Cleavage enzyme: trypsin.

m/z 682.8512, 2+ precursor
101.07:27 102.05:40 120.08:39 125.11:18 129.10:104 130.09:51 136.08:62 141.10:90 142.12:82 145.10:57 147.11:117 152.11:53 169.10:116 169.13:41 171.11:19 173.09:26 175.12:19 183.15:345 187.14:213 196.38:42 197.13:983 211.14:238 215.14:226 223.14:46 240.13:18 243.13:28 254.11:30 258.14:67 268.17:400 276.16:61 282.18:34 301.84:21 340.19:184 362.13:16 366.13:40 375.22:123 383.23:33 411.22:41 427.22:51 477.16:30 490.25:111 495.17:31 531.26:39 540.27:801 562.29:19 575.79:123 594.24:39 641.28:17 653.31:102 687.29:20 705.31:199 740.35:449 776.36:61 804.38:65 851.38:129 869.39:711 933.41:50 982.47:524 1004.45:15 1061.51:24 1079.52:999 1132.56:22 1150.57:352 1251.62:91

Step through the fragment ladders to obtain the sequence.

Converting the precursor at m/z 682.8512 (2+) to neutral mass gives 1363.688 Da.

y series, read from the C-terminus, starting from water plus a proton (19.018):
y1 147.11: +128.09 = K
y2 276.16: +129.05 = E
y3 375.22: +99.06 = V
y4 490.25: +115.03 = D
y5 653.31: +163.06 = Y
y6 740.35: +87.04 = S
y7 869.39: +129.04 = E
y8 982.47: +113.08 = L/I
y9 1079.52: +97.05 = P
y10 1150.57: +71.05 = A
y11 1251.62: +101.05 = T
Spacing between the final y ion and MH+: 113.08 = L/I

b ladder, starting at 1.007 for a proton, read from the N-terminus:
b2 215.14: +214.13 = tentatively L/I + T, order unknown
b4 383.23: +168.09 = tentatively A + P, order unknown

The matching peptide is LTAPLESYDVEK; 1363.687 Da is its calculated mass. The masses do not tell L from I, so that choice is not read from the ladders.

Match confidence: 0.99
Peak assignments: 102.05 (imm. E); 129.10 (y(1)-H2O); 130.09 (y(1)-NH3); 136.08 (imm. Y); 141.10 (internal-AP-CO); 145.10 (internal-TA-CO); 147.11 (y(1)); 169.10 (internal-AP); 173.09 (internal-TA); 183.15 (internal-PL-CO); 187.14 (a(2)); 197.13 (b(2)-H2O); 211.14 (internal-PL); 215.14 (b(2)); 243.13 (internal-LE); 258.14 (y(2)-H2O); 268.17 (b(3)-H2O); 276.16 (y(2)); 282.18 (internal-APL); 340.19 (internal-PLE); 366.13 (internal-SYD); 375.22 (y(3)); 383.23 (b(4)); 411.22 (internal-APLE); 427.22 (internal-PLES); 490.25 (y(4)); 495.17 (internal-ESYD); 531.26 (y(9)-H2O++); 540.27 (y(9)++); 575.79 (y(10)++); 653.31 (y(5)); 705.31 (internal-PLESYD); 740.35 (y(6)); 851.38 (y(7)-H2O); 869.39 (y(7)); 982.47 (y(8)); 1061.51 (y(9)-H2O); 1079.52 (y(9)); 1132.56 (y(10)-H2O); 1150.57 (y(10)); 1251.62 (y(11))